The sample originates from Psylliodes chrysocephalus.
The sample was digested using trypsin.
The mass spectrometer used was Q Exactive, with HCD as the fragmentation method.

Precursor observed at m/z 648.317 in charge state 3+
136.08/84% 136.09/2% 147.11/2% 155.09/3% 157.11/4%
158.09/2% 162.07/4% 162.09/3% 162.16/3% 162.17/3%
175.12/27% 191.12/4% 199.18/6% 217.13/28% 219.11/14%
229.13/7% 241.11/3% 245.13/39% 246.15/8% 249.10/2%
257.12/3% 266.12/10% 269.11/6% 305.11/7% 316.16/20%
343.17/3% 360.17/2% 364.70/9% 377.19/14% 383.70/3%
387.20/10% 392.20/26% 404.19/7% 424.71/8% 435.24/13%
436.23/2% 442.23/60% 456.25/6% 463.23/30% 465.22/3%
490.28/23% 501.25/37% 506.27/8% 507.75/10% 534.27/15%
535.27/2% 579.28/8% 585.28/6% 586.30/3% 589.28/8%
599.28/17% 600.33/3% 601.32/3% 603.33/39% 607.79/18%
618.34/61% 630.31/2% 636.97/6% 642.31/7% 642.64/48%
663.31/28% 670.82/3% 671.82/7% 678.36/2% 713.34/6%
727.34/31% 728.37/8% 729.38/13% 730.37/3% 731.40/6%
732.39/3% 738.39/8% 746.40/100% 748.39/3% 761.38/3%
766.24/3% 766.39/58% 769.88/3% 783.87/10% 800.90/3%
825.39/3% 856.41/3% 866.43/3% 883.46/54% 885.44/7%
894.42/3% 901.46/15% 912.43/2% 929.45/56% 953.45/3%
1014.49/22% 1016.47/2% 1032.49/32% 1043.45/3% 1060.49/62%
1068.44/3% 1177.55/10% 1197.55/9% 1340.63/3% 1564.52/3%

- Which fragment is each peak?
  136.08 → imm(Y)
157.11 → y1-H2O
158.09 → y1-NH3
175.12 → y1
229.13 → y2-NH3
241.11 → internal-MH-CO
246.15 → y2
257.12 → internal-QQ
266.12 → internal-HQ
269.11 → internal-MH
343.17 → b3
360.17 → y3-NH3
377.19 → y3
383.70 → b6^2+
442.23 → y7^2+
456.25 → b4
465.22 → b7^2+
490.28 → y4
501.25 → internal-QQIM
507.75 → y8^2+
586.30 → b5-NH3
589.28 → y9^2+
599.28 → b9^2+
601.32 → y5-NH3
603.33 → b5
618.34 → y5
642.31 → p-H2O^3+
642.64 → p-NH3^3+
663.31 → b10^2+
670.82 → y10^2+
727.34 → b11^2+
729.38 → y6-NH3
746.40 → y6
766.39 → b6
783.87 → b12^2+
800.90 → y12^2+
856.41 → y13-H2O^2+
866.43 → y7-NH3
883.46 → y7
901.46 → a7
912.43 → b7-NH3
929.45 → b7
1014.49 → y8
1032.49 → a8
1043.45 → b8-NH3
1060.49 → b8
1177.55 → y9
1197.55 → b9
1340.63 → y10

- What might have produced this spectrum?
  RGELFYYMHQQIMAR - 99%

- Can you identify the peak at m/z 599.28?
  At m/z 599.28 the ion is b9^2+, which denotes the first 9 residues (RGELFYYMH), charge 2+.

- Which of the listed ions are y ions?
  y1, y2, y3, y4, y5, y6, y7, y8, y9, y10 and y12.

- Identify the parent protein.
  Tyrosinase copper-binding domain-containing protein (PSYICH_LOCUS2862, A0A9P0CNQ5), residues 230 to 244.